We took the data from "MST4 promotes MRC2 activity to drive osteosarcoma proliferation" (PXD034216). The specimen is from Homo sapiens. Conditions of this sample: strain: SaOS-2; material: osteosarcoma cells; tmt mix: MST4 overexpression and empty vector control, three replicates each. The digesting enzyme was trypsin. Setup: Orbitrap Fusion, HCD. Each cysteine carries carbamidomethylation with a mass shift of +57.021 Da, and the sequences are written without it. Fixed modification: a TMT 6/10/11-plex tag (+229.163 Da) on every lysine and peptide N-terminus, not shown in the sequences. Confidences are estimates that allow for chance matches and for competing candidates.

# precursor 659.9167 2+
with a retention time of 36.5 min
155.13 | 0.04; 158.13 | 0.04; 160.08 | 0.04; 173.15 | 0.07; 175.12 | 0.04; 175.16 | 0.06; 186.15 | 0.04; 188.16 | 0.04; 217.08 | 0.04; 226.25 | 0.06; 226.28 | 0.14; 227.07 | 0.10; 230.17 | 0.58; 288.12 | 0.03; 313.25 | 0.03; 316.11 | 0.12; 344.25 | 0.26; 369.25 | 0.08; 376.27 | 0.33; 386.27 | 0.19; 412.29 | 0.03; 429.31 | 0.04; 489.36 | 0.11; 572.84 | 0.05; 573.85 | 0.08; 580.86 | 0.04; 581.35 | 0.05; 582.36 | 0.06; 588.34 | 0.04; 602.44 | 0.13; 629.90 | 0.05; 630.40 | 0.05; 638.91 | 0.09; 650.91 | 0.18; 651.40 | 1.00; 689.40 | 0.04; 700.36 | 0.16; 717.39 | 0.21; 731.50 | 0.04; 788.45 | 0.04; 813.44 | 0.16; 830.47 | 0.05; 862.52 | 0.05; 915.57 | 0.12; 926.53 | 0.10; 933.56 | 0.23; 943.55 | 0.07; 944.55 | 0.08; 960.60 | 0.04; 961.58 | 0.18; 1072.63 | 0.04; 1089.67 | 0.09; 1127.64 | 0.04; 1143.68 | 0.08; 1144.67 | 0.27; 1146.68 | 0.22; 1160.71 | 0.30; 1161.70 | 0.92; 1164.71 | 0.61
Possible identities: {"RAMEILK": "leaning", "RAMELLK": "doubtful"}
Labelled peaks, assuming the first: intact tag 230.17; y1 376.27; b1 386.27; a2 429.31; y2 489.36; y3 602.44; precursor-H2O++ 650.91; precursor-NH3++ 651.40; a4 689.40; b4-NH3 700.36; b4 717.39; y4 731.50; b5-NH3 813.44; b5 830.47; y5 862.52; y6-H2O 915.57; b6-NH3 926.53; y6 933.56; b6 943.55